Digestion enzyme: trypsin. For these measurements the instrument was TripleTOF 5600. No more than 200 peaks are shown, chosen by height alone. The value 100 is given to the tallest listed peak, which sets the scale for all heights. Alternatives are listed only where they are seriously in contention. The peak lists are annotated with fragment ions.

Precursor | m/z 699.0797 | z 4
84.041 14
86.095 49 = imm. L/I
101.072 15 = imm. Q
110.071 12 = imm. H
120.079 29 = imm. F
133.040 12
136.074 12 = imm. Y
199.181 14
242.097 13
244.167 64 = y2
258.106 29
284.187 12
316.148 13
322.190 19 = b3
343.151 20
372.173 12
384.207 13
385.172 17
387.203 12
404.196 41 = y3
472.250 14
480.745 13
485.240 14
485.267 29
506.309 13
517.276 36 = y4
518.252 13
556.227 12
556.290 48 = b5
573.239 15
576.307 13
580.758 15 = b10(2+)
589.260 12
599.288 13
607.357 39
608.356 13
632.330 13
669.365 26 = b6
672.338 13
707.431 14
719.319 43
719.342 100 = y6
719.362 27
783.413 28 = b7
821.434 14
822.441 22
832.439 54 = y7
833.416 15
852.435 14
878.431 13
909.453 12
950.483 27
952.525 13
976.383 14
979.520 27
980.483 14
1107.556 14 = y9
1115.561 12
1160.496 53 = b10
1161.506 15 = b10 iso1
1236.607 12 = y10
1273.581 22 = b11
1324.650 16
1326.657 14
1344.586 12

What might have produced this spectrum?
AIHYALNC(+57.02)C(+57.02)GLAGGVEQFISDIC(+57.02)PK
Posterior probability: 0.99

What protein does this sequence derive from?
CD9 antigen (CD9, P21926), residues 145 to 169.

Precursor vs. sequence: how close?
The calculated m/z comes out at 699.0844, for an error of -6.7 ppm.